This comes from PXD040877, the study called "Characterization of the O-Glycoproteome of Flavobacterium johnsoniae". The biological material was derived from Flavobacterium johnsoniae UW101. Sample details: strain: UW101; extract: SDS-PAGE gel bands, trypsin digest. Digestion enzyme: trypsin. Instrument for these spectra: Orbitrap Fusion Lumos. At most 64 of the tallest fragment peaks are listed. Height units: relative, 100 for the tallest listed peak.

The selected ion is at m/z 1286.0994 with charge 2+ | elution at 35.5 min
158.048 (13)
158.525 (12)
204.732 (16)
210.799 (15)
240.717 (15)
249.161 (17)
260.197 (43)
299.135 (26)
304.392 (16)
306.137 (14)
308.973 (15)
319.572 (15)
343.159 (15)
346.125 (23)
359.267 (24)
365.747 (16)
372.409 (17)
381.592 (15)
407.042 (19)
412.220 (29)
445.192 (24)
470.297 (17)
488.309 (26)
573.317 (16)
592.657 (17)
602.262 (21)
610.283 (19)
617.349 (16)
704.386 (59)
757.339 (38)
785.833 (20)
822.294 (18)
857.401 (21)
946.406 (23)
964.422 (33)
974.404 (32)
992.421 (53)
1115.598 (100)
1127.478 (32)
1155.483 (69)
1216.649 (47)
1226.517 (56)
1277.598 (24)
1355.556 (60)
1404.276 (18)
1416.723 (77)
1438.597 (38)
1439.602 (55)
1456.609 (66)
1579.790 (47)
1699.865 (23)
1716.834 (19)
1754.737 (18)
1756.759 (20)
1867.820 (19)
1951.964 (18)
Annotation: [(1115.598, "y10"), (1416.723, "y13"), (1155.483, "b10"), (1456.609, "b13"), (1355.556, "b12"), (704.386, "y6"), (1226.517, "b11"), (1439.602, "b13-H2O+i"), (992.421, "b9"), (1216.649, "y11"), (1579.790, "y14"), (260.197, "y2"), (1438.597, "b13-H2O"), (964.422, "a9"), (1127.478, "a10"), (974.404, "b9-H2O"), (412.220, "int. PSNI"), (299.135, "int. PSN"), (488.309, "y4"), (359.267, "y3"), (1277.598, "precursor-NH3^2"), (445.192, "int. SEEV"), (346.125, "int. SEE"), (1716.834, "y15"), (1867.820, "b17"), (1754.737, "b16"), (470.297, "y4-H2O"), (617.349, "y5"), (343.159, "b4-H2O")]
Leading candidate: ATSTMEFSHYAETPSNISEEVIK 0.99
Modified residues: none | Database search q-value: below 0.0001 | Taxon: Flavobacterium johnsoniae | Measured neutral mass: 2570.184 Da | Order not shown by the fragments: A1-S8, P14-N16, I22-K23